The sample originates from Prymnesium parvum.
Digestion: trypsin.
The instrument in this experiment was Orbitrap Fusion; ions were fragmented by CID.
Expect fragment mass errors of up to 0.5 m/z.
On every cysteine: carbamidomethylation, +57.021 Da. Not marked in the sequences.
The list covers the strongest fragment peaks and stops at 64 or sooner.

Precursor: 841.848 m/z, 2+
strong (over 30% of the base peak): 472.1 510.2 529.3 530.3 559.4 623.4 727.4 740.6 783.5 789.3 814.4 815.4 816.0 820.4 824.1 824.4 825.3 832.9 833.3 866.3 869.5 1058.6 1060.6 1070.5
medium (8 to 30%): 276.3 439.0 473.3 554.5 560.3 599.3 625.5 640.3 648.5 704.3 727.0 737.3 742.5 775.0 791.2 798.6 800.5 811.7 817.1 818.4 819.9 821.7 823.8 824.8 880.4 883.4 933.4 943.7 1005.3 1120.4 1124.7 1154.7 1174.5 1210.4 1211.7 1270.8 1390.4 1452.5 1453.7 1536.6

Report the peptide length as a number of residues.
Its length is 13 residues.

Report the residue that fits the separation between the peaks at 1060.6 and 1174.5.
Gap of 113.9 observed, consistent with residue mass 114.0 for asparagine (N).

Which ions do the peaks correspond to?
276.3 [y2+ +EK] | 510.2 [y4+ +AY] | 783.5 [y6+ +CL] | 1060.6 [y8+ +NY] | 1174.5 [y9+ +N] | 1452.5 [y11+ +YD] | 727.0 [y11++] | 737.3 [b6+] | 1536.6 [b12+] | 883.4 [b7-NH3+] | 623.4 [b5+ or y5+] | 833.3 [prec-H2O++] | 1453.7 [y11+ isotope]

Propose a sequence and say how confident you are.
TEYDNNYCLAYEK - confident, 99%